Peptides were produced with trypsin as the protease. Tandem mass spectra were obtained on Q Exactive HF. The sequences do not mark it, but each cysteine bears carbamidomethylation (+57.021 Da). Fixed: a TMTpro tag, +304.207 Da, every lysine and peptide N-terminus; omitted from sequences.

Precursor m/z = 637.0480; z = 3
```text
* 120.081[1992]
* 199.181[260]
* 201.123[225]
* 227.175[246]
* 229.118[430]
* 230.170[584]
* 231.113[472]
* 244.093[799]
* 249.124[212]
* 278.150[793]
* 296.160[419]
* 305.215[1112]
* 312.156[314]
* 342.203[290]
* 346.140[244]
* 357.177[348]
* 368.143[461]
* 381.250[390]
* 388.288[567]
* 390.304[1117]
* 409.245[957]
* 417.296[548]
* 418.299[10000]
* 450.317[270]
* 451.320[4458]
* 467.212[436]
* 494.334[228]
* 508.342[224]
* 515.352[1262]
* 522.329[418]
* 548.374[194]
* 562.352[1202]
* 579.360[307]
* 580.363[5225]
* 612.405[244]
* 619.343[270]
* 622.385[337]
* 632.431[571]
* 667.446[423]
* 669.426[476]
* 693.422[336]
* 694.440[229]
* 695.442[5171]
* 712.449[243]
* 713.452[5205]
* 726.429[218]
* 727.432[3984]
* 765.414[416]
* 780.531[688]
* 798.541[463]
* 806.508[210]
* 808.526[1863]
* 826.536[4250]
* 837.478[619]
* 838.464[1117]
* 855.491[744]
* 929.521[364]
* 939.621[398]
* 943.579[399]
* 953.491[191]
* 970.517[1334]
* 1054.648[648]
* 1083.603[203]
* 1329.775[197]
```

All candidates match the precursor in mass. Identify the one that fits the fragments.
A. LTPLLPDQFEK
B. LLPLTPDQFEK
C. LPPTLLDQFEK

The answer is LPPTLLDQFEK, option C.

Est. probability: 99%
Fragment annotation: 120.081 [F immonium] | 199.181 [internal LL-CO] | 201.123 [internal LD-CO] | 227.175 [internal LL] | 229.118 [internal LD] | 244.093 [internal DQ] | 278.150 [internal PPT-H2O] | 296.160 [internal PPT] | 305.215 [tag ion] | 342.203 [internal LLD] | 357.177 [internal LDQ] | 390.304 [a1] | 409.245 [internal PPTL] | 418.299 [b1] | 451.320 [y1] | 515.352 [b2] | 522.329 [internal PPTLL] | 562.352 [y2-H2O] | 580.363 [y2] | 612.405 [b3] | 695.442 [b4-H2O] | 713.452 [b4] | 727.432 [y3] | 798.541 [a5] | 808.526 [b5-H2O] | 826.536 [b5] | 837.478 [y4-H2O] | 838.464 [y4-NH3] | 855.491 [y4] | 939.621 [b6] | 953.491 [y5-NH3] | 970.517 [y5] | 1054.648 [b7] | 1083.603 [y6] | 1329.775 [b9]